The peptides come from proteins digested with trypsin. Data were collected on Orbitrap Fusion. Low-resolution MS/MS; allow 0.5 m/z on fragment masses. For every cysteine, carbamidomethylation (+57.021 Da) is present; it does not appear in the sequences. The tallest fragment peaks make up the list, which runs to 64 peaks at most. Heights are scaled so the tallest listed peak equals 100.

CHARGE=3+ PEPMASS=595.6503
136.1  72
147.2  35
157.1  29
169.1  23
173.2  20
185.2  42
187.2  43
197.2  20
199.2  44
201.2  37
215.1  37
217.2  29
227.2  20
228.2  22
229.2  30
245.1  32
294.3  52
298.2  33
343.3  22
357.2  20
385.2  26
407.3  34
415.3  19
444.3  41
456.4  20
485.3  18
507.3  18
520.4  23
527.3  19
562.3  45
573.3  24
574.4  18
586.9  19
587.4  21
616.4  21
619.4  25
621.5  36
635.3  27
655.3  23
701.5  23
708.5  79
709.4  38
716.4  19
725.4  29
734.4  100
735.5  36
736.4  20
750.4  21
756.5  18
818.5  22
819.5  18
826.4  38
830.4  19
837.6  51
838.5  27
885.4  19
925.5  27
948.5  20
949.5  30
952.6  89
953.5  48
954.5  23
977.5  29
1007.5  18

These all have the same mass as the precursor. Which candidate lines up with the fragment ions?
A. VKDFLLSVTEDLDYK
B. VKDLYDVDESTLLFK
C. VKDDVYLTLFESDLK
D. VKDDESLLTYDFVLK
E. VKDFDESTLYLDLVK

(B)
How many b and y ions does each candidate match? 5 for A, 15 for B, 6 for C, 9 for D and 8 for E.

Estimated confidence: very strong
Fragment assignments: 147.2 y1 +K, 294.3 y2 +F, 407.3 y3 +L, 520.4 y4 +L, 621.5 y5 +T, 708.5 y6 +S, 837.6 y7 +E, 952.6 y8 +D, 228.2 b2 +VK, 343.3 b3 +D, 456.4 b4 +L, 619.4 b5 +Y, 734.4 b6 +D, 948.5 b8 +VD, 716.4 b6-H2O, 136.1 imm. Y, 709.4 y6 iso1, 735.5 b6 iso1, 838.5 y7 iso1, 953.5 y8 iso1